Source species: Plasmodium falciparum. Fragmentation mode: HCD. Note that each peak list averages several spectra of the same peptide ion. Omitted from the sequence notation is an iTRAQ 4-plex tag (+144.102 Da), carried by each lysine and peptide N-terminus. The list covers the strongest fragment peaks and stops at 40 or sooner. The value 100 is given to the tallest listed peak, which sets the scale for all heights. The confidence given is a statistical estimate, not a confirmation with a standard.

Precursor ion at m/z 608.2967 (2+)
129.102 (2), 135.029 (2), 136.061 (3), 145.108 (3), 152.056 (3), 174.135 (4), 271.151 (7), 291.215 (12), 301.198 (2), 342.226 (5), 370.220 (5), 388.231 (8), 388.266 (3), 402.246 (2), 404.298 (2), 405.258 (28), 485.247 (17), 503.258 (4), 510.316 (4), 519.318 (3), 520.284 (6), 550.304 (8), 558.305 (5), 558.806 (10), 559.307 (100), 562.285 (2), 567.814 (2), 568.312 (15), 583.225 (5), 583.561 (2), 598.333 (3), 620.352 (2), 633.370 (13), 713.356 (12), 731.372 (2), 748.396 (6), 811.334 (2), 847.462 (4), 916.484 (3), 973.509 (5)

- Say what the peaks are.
  291.215 y1 | 405.258 y2 | 520.284 y3 | 633.370 y4 | 748.396 y5 | 847.462 y6 | 583.225 b4 | 811.334 b6 | 388.231 y2-NH3 | 503.258 y3-NH3 | 731.372 y5-NH3 | 916.484 y7-H3PO4 | 271.151 b2-H3PO4 | 370.220 b3-H3PO4 | 485.247 b4-H3PO4 | 598.333 b5-H3PO4 | 713.356 b6-H3PO4 | 174.135 a1 | 559.307 precursor-H3PO4++ | 145.108 whole tag

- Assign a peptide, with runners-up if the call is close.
  GS[Phospho]VDIDNK
Assignment confidence: very strong, 99%

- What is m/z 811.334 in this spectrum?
  The peak at m/z 811.334 is assigned to b6, which represents the first 6 residues (GSVDID), charge 1+.

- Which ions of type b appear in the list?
  b4 and b6.